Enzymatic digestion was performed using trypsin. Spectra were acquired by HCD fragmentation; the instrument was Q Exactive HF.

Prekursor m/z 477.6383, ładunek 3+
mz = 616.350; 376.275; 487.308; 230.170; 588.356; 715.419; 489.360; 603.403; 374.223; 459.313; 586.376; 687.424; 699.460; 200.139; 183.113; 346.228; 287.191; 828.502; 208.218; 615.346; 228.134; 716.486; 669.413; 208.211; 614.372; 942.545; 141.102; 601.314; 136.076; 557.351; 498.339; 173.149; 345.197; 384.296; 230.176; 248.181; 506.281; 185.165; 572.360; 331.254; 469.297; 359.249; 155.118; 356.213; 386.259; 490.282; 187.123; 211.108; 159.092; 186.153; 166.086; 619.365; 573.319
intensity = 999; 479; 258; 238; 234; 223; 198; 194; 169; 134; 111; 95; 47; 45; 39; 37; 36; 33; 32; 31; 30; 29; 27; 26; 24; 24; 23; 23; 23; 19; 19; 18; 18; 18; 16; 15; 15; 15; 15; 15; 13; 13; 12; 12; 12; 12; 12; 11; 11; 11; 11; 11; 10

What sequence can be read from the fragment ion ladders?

Charge 3+ and m/z 477.6383 put the neutral mass of the precursor at 1429.893 Da.

y series, read from the C-terminus, starting from water plus a proton (19.018):
y1 376.275: +357.257 = K(+229.16)
y2 489.360: +113.085 = L/I
y3 603.403: +114.043 = N
y4 716.486: +113.083 = L/I
Interval from the last y ion to the full peptide (MH+): 714.41 = a gap (residues unknown)

b series (read from the N-terminus; start 1.007, a proton):
b1 287.191: +286.184 = G with the terminal +229.16
b2 374.223: +87.032 = S
b3 487.308: +113.085 = L/I
b4 616.350: +129.042 = E
b5 715.419: +99.069 = V
b6 828.502: +113.083 = L/I
b7 942.545: +114.043 = N
Last b ion to MH+ minus water: 470.34 = possibly K(+229.16) + L/I

The peptide assignment is (tmt)-GSLEVLNLK(tmt), for which the calculated mass is 1429.891 Da. Telling L from I takes more than these masses.

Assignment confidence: 99%
What each peak is: 200.139 int LN-CO | 228.134 int LN | 230.170 intact tag | 287.191 b1+ | 346.228 a2+ | 356.213 b2-H2O+ | 359.249 y1-NH3+ | 374.223 b2+ | 376.275 y1+ | 459.313 a3+ | 469.297 b3-H2O+ | 487.308 b3+ | 489.360 y2+ | 586.376 y3-NH3+ | 588.356 a4+ | 603.403 y3+ | 616.350 b4+ | 687.424 a5+ | 699.460 y4-NH3+ | 715.419 b5+ | 716.486 y4+ | 828.502 b6+ | 942.545 b7+